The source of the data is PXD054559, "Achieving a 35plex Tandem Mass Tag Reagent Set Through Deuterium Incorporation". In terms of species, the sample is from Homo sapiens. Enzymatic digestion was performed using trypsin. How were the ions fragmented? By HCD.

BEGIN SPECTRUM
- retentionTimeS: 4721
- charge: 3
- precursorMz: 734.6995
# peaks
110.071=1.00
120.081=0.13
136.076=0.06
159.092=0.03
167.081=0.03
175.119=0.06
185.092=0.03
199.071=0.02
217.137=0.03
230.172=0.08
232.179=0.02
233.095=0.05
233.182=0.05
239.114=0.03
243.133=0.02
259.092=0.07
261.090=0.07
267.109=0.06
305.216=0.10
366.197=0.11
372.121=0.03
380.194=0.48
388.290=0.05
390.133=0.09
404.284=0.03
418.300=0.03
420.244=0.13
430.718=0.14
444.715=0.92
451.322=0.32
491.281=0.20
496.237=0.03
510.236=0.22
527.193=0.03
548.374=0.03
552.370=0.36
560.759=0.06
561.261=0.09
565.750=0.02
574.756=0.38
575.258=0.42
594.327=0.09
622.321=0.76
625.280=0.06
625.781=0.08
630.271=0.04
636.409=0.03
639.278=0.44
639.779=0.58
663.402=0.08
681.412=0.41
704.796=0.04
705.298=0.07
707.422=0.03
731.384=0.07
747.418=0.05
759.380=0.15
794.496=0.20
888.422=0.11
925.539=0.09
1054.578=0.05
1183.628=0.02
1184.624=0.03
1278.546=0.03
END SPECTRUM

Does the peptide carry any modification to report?
Yes, the peptide carries a TMTpro tag on the N-terminus and a TMTpro tag on K13.

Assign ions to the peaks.
451.322 [y1 +K(+304.21)], 552.370 [y2 +T], 681.412 [y3 +E], 794.496 [y4 +I], 925.539 [y5 +M], 1054.578 [y6 +E], 1183.628 [y7 +E], 420.244 [b1 +(+304.21)-D], 491.281 [b2 +A], 622.321 [b3 +M], 759.380 [b4 +H], 380.194 [b4^2], 888.422 [b5 +E], 444.715 [b5^2], 510.236 [b6^2 +M], 574.756 [b7^2 +E], 639.278 [b8^2 +E], 704.796 [b9^2 +M], 663.402 [y3-H2O], 565.750 [b7-H2O^2], 630.271 [b8-H2O^2], 594.327 [a3], 731.384 [a4], 233.095 [EM-CO internal], 239.114 [HE-CO internal], 243.133 [IE internal], 259.092 [EE internal], 261.090 [EM internal], 267.109 [HE internal], 372.121 [EME-H2O internal], 390.133 [EME internal], 527.193 [HEME internal], 110.071 [immonium H], 305.216 [intact tag], 575.258 [b7^2 isotope], 639.779 [b8^2 isotope], 1184.624 [y7 isotope]

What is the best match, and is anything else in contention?
(+304.21)-DAMHEMEEMIETK(+304.21)
Confidence: 99%